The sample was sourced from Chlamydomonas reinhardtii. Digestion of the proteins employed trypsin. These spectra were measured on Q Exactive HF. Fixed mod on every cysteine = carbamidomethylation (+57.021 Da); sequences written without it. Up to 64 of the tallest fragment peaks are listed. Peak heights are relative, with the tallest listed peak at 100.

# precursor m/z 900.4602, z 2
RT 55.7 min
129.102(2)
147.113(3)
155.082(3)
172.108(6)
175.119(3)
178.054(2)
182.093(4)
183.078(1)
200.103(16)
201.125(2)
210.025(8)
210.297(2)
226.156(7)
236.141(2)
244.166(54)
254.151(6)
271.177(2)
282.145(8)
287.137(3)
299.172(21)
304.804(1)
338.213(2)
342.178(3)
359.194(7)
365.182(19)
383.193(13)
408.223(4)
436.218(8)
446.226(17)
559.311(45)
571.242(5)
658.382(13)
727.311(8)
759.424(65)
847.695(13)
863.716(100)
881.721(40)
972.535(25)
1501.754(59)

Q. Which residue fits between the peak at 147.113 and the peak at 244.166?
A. Subtraction gives 97.053, which matches the residue mass of proline (P) (97.053).

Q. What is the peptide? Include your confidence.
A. QAVTANNENVTVLSDPK
Probability: 0.99

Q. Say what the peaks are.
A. 129.102 = y1-18 | 147.113 = y1 | 172.108 = a2 | 182.093 = b2-18 | 183.078 = b2-17 | 200.103 = b2 | 201.125 = int(VT) | 226.156 = y2-18 | 244.166 = y2 | 271.177 = a3 | 282.145 = b3-17 | 287.137 = int(TAN) | 299.172 = b3 | 359.194 = y3 | 383.193 = b4-17 | 446.226 = y4 | 559.311 = y5 | 658.382 = y6 | 759.424 = y7 | 972.535 = y9 | 1501.754 = y14